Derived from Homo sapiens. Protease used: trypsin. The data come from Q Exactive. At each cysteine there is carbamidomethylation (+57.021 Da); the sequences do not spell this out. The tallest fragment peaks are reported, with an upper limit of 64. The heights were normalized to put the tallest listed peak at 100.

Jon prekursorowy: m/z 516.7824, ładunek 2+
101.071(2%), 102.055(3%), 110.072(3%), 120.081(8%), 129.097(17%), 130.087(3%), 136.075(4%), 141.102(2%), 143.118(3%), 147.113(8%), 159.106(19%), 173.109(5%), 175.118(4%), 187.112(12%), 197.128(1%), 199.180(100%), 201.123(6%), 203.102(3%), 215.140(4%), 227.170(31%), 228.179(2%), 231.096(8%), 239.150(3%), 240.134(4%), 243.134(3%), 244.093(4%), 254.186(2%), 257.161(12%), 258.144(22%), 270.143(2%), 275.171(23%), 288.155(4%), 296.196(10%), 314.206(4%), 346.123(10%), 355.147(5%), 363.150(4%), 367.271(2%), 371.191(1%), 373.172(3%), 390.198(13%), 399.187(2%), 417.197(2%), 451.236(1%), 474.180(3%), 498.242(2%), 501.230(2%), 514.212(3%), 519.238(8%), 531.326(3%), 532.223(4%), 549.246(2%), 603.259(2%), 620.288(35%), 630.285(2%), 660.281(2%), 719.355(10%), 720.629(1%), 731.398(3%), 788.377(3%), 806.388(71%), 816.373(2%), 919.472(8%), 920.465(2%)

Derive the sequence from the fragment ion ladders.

For precursor m/z 516.7824 and charge 2+: neutral mass 1031.550 Da.

For the y series, read from the C-terminus and start from water plus a proton (19.018):
y1 147.113: +128.095 = K
y2 275.171: +128.058 = Q
y3 390.198: +115.027 = D
y4 519.238: +129.040 = E
y5 620.288: +101.050 = T
y6 719.355: +99.067 = V
y7 806.388: +87.033 = S
y8 919.472: +113.084 = L/I
From: last y ion; to: whole peptide (MH+); difference: 113.09 = L/I

matched_peptide = LLSVTEDQK; calculated_mass = 1031.550 Da. Caveat: nothing in these steps tells L from I.

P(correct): 0.99
Annotated peaks: [(101.071, "imm. Q"), (102.055, "imm. E"), (130.087, "y1-NH3"), (147.113, "y1"), (199.180, "a2"), (201.123, "int LS"), (203.102, "int TE-CO"), (231.096, "int TE"), (244.093, "int DQ"), (257.161, "y2-H2O"), (258.144, "y2-NH3"), (270.143, "int SVT-H2O"), (275.171, "y2"), (288.155, "int SVT"), (296.196, "b3-H2O"), (314.206, "b3"), (346.123, "int TED"), (373.172, "y3-NH3"), (390.198, "y3"), (417.197, "int SVTE"), (451.236, "y8-H2O²⁺"), (474.180, "int TEDQ"), (501.230, "y4-H2O"), (519.238, "y4"), (603.259, "y5-NH3"), (620.288, "y5"), (719.355, "y6"), (788.377, "y7-H2O"), (806.388, "y7"), (919.472, "y8")]